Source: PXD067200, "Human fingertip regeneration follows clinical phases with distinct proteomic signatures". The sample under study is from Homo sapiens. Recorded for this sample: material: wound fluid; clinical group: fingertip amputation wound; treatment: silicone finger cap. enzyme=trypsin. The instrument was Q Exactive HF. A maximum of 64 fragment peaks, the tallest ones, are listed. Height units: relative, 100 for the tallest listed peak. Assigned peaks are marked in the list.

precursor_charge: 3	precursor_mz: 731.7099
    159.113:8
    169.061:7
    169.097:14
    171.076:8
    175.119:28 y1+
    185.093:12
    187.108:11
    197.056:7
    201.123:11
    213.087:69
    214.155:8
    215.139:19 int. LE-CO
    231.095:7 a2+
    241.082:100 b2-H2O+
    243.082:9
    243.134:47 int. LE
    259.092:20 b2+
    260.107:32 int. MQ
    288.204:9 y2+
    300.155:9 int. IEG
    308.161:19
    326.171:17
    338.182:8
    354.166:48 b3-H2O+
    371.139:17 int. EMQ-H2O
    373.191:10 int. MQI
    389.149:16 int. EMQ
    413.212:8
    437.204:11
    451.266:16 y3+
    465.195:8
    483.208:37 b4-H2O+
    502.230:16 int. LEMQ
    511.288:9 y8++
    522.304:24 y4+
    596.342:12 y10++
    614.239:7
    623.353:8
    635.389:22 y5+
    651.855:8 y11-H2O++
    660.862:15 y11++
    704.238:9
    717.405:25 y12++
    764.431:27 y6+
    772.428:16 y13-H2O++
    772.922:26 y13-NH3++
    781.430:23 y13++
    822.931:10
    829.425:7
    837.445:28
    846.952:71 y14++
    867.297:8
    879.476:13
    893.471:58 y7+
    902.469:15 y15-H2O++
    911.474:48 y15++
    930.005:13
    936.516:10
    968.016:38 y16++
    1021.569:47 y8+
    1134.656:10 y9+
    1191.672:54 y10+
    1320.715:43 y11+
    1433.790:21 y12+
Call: [Acetyl]-TDLEMQIEGLKEELAYLR [40%] or something else [60%]
Measured neutral mass: 2192.108 Da